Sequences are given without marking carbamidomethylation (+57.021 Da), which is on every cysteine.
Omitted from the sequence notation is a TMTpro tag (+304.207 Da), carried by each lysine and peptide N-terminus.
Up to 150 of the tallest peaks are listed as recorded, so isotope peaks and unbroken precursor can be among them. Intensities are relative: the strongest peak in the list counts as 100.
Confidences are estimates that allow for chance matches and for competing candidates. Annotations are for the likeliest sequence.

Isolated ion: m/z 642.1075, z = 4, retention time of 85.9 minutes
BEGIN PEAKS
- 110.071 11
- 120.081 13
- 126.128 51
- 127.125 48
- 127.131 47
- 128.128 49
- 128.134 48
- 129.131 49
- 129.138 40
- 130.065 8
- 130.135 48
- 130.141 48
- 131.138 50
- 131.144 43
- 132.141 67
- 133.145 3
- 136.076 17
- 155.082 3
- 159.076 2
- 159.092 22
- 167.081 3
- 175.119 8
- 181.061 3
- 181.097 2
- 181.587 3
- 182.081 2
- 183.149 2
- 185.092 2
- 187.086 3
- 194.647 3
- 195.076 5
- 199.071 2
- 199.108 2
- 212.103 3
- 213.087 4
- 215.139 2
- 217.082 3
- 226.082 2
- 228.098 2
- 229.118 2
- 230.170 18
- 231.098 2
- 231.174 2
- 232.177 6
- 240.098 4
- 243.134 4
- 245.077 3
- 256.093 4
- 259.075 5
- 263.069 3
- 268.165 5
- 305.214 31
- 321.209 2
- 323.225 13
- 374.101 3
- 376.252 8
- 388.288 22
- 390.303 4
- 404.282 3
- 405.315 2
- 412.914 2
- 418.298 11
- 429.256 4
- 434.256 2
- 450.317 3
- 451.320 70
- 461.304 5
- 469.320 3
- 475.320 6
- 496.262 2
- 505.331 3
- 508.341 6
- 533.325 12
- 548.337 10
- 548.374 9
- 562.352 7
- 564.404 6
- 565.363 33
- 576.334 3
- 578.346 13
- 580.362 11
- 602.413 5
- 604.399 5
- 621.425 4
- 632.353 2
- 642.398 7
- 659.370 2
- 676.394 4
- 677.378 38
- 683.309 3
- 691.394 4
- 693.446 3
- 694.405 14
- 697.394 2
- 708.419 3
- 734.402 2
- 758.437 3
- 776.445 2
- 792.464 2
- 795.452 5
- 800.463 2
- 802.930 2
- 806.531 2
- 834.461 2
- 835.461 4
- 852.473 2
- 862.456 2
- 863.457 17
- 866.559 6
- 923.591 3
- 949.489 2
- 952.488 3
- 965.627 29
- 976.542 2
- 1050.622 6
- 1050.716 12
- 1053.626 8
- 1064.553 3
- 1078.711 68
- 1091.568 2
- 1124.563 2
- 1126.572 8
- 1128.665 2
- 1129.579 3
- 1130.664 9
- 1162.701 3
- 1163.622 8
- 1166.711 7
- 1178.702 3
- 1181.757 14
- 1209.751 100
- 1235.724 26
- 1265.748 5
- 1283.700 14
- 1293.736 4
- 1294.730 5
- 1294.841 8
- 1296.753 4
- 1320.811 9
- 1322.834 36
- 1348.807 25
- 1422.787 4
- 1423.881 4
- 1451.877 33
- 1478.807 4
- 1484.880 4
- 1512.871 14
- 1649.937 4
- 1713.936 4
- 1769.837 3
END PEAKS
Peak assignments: y1 451.320 | y2 565.363 | y3 694.405 | y4 795.452 | y5 852.473 | b1 418.298 | b2 533.325 | b3 965.627 | b4 1078.711 | b5 1209.751 | b6 1322.834 | b7 1451.877 | b9 1713.936 | y2-NH3 548.337 | y3-H2O 676.394 | y3-NH3 677.378 | y5-H2O 834.461 | y6-H2O 949.489 | b9-CH4SO 1649.937 | a1 390.303 | a2 505.331 | a4 1050.716 | a5 1181.757 | a6 1294.841 | a7 1423.881 | GT internal 159.076 | TE-H2O internal 213.087 | IE-CO internal 215.139 | TE internal 231.098 | IE internal 243.134 | M[+15.9949]D internal 263.069 | DKLM internal 792.464 | whole tag 305.214 | reporter ion 126.128 | reporter ion 127.125 | reporter ion 127.131 | reporter ion 128.128 | reporter ion 128.134 | reporter ion 129.131 | reporter ion 129.138 | reporter ion 130.135 | reporter ion 130.141 | reporter ion 131.138 | reporter ion 131.144 | reporter ion 132.141 | reporter ion 133.145
Likeliest peptide: IDKLMIEM[+15.9949]DGTENK
Confidence: secure
Modified residues: oxidation on M8
Formula: C92[13C]21H192N20[15N]6O35S2
Calculated monoisotopic mass: 2564.4011 Da
Precursor mass error: -0.1 ppm
Explained intensity: 67%
Cleavages seen: 12 of 13
Order taken from the database: M8-D9

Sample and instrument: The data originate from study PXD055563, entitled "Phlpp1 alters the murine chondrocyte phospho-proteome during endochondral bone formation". Sample: Mus musculus. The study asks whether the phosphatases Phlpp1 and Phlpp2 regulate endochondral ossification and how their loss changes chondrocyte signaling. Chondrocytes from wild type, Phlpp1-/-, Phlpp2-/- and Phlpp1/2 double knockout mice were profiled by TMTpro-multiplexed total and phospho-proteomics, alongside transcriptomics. Experimental condition: material: chondrocytes; extract: total protein (unenriched); fraction: 08. The protease used was trypsin. Instrument | Orbitrap Fusion Lumos.